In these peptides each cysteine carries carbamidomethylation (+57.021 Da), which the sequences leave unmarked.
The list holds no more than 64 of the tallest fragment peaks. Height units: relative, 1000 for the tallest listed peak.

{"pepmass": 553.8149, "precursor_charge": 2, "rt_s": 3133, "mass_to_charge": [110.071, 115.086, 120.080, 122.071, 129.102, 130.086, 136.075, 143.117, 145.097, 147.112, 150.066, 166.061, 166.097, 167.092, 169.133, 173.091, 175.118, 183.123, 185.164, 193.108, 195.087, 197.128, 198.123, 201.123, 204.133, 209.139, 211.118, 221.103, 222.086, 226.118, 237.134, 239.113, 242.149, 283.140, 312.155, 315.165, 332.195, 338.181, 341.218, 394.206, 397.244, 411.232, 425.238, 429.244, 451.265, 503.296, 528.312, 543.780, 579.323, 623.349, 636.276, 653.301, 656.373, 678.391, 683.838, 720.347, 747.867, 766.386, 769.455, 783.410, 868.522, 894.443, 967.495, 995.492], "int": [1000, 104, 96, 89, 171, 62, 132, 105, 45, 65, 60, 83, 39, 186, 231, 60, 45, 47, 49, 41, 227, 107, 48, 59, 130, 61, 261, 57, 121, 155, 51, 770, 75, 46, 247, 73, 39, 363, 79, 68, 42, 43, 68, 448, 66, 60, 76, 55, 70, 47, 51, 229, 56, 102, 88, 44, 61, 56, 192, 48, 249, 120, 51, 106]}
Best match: THVIQVPQGK
Confidence in the match: 99%
Close rivals: none
Mods: none
Elemental formula: C49H83N15O14
Share of listed intensity explained: 64%
Backbone bonds with an ion: 9 of 9
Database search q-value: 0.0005
Protein match: PHD finger protein 10 (PHF10, Q8WUB8)
Location: 230-239
Organism: Homo sapiens
Cleavage: one end was not made by the enzyme
Stretches of unproven order: none
Marked peaks: 147.11 -> y1; 204.13 -> y2; 332.20 -> y3; 429.24 -> y4; 528.31 -> y5; 656.37 -> y6; 769.46 -> y7; 868.52 -> y8; 503.30 -> y9 2+; 239.11 -> b2; 338.18 -> b3; 451.27 -> b4; 579.32 -> b5; 678.39 -> b6; 129.10 -> y1-H2O; 130.09 -> y1-NH3; 315.17 -> y3-NH3; 411.23 -> y4-H2O; 221.10 -> b2-H2O; 211.12 -> a2; 169.13 -> internal-VP-CO; 197.13 -> internal-VP; 198.12 -> internal-PQ-CO; 209.14 -> internal-HV-CO; 226.12 -> internal-PQ; 237.13 -> internal-HV; 242.15 -> internal-IQ; 283.14 -> internal-PQG; 341.22 -> internal-VIQ; 110.07 -> imm(H)

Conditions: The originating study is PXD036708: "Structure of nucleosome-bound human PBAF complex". The sample under study is from Homo sapiens. The digesting enzyme was trypsin. Measured on Q Exactive (HCD).